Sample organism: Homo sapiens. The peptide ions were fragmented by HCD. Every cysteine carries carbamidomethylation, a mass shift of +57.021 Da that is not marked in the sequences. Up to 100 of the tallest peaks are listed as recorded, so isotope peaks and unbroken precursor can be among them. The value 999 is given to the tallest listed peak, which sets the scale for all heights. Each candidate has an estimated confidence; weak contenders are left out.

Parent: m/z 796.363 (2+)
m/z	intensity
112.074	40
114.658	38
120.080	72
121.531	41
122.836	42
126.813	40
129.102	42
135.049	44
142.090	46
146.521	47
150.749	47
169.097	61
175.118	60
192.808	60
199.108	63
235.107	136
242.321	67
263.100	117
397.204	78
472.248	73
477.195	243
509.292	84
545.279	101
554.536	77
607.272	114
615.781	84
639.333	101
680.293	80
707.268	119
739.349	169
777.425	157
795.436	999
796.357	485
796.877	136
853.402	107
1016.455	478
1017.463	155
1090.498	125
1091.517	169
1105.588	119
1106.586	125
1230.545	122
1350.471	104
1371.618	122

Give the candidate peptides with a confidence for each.
DFVDVYNGHANGQR
Estimated confidence: 99%
Could also be: none close

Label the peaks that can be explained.
- 796.357: precursor²⁺
- 1016.455: y9
- 477.195: b4
- 739.349: y7
- 1017.463: y9+i
- 235.107: a2
- 1230.545: y11
- 263.100: b2
- 607.272: y11-NH3²⁺
- 853.402: y8
- 545.279: y5
- 615.781: y11²⁺
- 120.080: immonium F
- 175.118: y1

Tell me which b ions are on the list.
b2 and b4.